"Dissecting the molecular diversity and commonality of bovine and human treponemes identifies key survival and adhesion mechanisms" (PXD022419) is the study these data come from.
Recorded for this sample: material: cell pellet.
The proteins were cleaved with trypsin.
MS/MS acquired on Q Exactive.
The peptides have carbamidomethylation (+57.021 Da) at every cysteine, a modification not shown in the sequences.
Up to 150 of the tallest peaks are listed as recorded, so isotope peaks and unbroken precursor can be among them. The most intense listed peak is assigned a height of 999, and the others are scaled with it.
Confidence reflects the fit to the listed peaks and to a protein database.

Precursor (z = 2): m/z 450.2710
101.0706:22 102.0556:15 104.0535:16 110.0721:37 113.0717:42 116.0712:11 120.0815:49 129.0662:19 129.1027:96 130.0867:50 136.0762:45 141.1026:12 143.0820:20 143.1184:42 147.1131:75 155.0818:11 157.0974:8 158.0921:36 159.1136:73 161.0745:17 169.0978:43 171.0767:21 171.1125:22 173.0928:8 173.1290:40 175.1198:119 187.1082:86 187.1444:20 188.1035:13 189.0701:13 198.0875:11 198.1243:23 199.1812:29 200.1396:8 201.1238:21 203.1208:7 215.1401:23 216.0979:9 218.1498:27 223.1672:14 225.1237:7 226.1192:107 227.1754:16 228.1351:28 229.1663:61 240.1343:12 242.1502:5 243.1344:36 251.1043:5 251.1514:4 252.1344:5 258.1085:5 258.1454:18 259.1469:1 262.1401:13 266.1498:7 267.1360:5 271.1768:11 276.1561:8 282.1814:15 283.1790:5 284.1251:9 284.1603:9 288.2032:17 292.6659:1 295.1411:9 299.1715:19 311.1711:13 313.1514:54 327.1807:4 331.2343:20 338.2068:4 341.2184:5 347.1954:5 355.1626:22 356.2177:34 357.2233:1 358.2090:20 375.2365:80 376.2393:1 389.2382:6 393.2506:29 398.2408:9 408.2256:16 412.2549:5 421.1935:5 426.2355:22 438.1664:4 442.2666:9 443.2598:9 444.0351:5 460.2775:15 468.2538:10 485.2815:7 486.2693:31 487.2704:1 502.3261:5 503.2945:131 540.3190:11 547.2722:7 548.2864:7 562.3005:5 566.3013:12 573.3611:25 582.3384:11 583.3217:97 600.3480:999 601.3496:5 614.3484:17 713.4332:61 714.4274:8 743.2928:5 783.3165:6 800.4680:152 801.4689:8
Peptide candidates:
1. VSIPQSLR (prob. 99%)
PTMs: none
Calculated monoisotopic mass: 898.5236 Da
Mass error: +4.3 ppm
Explained intensity: 63%
Bond coverage: 7 of 7
Source protein: Transcriptional regulator MraZ (mraZ, A0AA87TDV6)
Measured neutral mass: 898.527 Da
Residues the ladder does not order: none
Fragment matches: 600.3480 [y5]; 800.4680 [y7]; 503.2945 [y4]; 175.1198 [y1]; 226.1192 [int(PQ)]; 583.3217 [y5-NH3]; 187.1082 [b2]; 375.2365 [y3]; 159.1136 [a2]; 713.4332 [y6]; 313.1514 [int(PQS)]; 169.0978 [b2-H2O]; 173.1290 [int(SI-CO)]; 158.0921 [y1-NH3]; 486.2693 [y4-NH3]; 198.1243 [int(PQ-CO)]; 426.2355 [int(SIPQ)]; 101.0706 [imm Q]; 201.1238 [int(SI)]; 358.2090 [y3-NH3]; 288.2032 [y2]; 282.1814 [b3-H2O]; 188.1035 [int(QS-CO)]; 582.3384 [y5-H2O]; 198.0875 [int(QS-H2O)]; 271.1768 [y2-NH3]; 295.1411 [int(PQS-H2O)]; 216.0979 [int(QS)]; 801.4689 [y7 iso1]; 485.2815 [y4-H2O]; 601.3496 [y5 iso1]; 376.2393 [y3 iso1]; 357.2233 [y3-H2O]; 487.2704 [y4-NH3 iso1]